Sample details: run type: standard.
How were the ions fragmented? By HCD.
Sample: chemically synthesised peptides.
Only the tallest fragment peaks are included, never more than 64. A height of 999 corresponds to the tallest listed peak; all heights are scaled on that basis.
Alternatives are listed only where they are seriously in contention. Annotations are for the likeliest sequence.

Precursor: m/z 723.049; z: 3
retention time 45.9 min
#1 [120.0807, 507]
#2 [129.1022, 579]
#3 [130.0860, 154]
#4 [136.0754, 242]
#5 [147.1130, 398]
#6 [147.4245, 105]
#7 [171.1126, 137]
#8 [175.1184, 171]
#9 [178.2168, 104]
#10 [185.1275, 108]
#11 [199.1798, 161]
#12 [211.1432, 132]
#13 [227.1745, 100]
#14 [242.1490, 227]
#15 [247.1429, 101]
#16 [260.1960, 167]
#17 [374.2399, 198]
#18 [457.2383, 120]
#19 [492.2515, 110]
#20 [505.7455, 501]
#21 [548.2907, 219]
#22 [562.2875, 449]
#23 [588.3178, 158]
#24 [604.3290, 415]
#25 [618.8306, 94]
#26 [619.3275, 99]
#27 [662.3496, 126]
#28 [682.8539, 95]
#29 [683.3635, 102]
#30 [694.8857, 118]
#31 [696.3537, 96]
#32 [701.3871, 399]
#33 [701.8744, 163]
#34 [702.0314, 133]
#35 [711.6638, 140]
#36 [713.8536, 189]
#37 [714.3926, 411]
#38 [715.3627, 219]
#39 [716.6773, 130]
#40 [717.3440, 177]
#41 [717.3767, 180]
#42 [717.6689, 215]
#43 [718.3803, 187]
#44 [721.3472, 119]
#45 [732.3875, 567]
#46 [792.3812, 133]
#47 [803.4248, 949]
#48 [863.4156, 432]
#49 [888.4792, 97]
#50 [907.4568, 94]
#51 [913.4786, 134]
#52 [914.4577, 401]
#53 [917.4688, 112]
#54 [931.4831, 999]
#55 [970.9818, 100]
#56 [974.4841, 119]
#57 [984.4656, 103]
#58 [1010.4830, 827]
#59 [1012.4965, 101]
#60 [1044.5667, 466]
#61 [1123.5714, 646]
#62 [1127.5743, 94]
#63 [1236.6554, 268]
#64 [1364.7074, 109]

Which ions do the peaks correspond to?
* 147.1130 = y1
* 260.1960 = y2
* 374.2399 = y3
* 604.3290 = y5
* 732.3875 = y6
* 803.4248 = y7
* 931.4831 = y8
* 1044.5667 = y9
* 721.3472 = b5
* 792.3812 = b6
* 863.4156 = b7
* 1010.4830 = b8
* 505.7455 = b8²⁺
* 1123.5714 = b9
* 562.2875 = b9²⁺
* 1236.6554 = b10
* 618.8306 = b10²⁺
* 1364.7074 = b11
* 682.8539 = b11²⁺
* 718.3803 = b12²⁺
* 129.1022 = y1-H2O
* 130.0860 = y1-NH3
* 715.3627 = y6-NH3
* 913.4786 = y8-H2O
* 914.4577 = y8-NH3
* 457.2383 = y8-H2O²⁺
* 717.3767 = precursor-NH3³⁺
* 185.1275 = internal-IA
* 199.1798 = internal-LL-CO
* 227.1745 = internal-LL
* 242.1490 = internal-LQ
* 120.0807 = imm(F)
* 136.0754 = imm(Y)
* 619.3275 = b10²⁺+i

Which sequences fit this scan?
YRQC[Carbamidomethyl]IAAFLLQAQTENIK, 0.99

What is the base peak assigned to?
m/z: 931.4831 | Ion: y8 | Description: the last 8 residues (QAQTENIK), charge 1+